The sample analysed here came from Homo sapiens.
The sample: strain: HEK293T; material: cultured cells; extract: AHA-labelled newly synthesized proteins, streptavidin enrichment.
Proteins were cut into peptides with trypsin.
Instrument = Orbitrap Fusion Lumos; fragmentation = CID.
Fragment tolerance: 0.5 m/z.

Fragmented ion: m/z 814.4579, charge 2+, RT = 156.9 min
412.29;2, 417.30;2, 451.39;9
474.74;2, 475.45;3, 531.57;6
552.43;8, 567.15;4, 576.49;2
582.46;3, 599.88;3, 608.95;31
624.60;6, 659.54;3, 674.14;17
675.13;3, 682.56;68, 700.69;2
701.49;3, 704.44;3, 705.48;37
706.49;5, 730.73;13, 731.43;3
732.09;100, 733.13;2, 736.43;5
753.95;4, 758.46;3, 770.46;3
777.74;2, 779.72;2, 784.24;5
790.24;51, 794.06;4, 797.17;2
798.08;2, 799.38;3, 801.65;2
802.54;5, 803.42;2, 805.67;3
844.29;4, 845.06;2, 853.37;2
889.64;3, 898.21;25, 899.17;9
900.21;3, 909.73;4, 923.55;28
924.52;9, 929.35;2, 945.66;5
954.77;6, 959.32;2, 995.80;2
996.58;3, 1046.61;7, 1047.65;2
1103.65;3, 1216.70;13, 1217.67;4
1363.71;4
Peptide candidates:
* (tmtpro)-GITEPPFGIFVF | 99%
Theoretical neutral mass: 1626.8982 Da
Precursor error: +1.9 ppm
Cleavages seen: 8 of 11
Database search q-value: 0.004
Measured neutral mass: 1626.901 Da
Fragment assignments: [(412.29, "y3"), (582.46, "y5"), (923.55, "y8"), (475.45, "b2"), (576.49, "b3"), (705.48, "b4"), (802.54, "b5"), (1046.61, "b7"), (1103.65, "b8"), (1216.70, "b9"), (1363.71, "b10"), (706.49, "b4 iso1"), (803.42, "b5 iso1"), (924.52, "y8 iso1"), (1047.65, "b7 iso1"), (1217.67, "b9 iso1")]